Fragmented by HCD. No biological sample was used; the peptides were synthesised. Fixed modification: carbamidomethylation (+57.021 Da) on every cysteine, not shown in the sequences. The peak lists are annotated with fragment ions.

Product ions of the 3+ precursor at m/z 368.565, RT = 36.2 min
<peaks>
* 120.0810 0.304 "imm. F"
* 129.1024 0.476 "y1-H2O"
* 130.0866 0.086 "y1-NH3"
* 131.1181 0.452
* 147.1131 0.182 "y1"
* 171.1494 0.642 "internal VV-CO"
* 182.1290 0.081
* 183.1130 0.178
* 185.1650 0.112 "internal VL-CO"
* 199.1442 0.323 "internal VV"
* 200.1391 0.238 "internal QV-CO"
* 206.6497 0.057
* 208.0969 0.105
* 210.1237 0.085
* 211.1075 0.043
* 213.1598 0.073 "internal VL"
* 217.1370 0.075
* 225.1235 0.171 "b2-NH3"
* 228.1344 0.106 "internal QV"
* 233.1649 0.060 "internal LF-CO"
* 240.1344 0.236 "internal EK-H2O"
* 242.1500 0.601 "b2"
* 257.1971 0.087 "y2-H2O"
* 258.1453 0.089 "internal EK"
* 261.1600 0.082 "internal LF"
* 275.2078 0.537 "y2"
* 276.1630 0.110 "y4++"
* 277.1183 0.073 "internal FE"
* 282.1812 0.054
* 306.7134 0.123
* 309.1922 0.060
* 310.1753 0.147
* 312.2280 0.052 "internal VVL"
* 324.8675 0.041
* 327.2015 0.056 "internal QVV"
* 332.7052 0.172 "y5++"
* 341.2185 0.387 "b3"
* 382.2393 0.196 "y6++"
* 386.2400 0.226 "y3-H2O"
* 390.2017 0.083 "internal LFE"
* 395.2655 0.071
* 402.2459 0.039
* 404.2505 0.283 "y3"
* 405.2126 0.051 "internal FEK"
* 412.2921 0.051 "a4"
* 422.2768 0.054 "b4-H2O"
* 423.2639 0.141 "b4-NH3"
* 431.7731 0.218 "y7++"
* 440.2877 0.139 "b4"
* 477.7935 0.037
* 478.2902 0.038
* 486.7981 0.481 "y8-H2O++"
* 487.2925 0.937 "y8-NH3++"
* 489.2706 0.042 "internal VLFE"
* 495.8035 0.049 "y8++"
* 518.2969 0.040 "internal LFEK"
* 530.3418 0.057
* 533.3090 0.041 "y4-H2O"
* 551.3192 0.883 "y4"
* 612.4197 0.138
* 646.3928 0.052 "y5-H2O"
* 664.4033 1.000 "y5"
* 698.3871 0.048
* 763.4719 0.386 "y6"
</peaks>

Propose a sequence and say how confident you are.
LQVVLFEKK
Reliability: 99%

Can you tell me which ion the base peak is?
Assignment for m/z 664.4033: y5, i.e. the last 5 residues (LFEKK), charge 1+.

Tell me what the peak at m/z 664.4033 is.
Assignment for m/z 664.4033: y5, i.e. the last 5 residues (LFEKK), charge 1+.